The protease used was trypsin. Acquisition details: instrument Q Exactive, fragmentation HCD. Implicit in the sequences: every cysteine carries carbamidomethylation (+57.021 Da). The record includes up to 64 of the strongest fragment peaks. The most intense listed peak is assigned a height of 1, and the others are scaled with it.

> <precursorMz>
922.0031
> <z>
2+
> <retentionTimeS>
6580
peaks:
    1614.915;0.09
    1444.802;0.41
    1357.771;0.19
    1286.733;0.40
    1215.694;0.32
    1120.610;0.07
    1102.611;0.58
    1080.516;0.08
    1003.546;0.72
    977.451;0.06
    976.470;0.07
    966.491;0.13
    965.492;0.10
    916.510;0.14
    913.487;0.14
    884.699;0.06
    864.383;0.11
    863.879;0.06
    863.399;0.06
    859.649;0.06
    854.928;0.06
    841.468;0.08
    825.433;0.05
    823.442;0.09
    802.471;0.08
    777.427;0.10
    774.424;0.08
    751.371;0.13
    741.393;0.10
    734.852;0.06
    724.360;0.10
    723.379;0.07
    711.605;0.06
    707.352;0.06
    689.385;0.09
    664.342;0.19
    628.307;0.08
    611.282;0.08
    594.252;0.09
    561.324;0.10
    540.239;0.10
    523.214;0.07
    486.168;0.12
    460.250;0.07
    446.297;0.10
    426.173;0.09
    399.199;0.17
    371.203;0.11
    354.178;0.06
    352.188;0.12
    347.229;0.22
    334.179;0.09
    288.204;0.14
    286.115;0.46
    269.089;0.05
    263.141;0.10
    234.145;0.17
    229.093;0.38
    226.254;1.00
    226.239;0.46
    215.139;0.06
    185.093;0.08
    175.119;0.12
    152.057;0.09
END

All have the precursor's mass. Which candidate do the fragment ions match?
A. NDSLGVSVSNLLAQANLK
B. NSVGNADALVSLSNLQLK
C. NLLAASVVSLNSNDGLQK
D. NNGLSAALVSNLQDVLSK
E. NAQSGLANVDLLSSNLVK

Candidate D, NNGLSAALVSNLQDVLSK. Per candidate, the matched b and y ions number 0 for A, 0 for B, 0 for C, 19 for D and 0 for E.

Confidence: 99%
Annotated peaks: 229.093 [b2], 234.145 [y2], 269.089 [b3-NH3], 286.115 [b3], 347.229 [y3], 371.203 [a4], 399.199 [b4], 446.297 [y4], 540.239 [b6-NH3], 561.324 [y5], 611.282 [b7-NH3], 628.307 [b7], 689.385 [y6], 723.379 [b8-H2O], 724.360 [b8-NH3], 741.393 [b8], 802.471 [y7], 913.487 [prec-NH3^2], 916.510 [y8], 1003.546 [y9], 1102.611 [y10], 1215.694 [y11], 1286.733 [y12], 1357.771 [y13], 1444.802 [y14], 1614.915 [y16]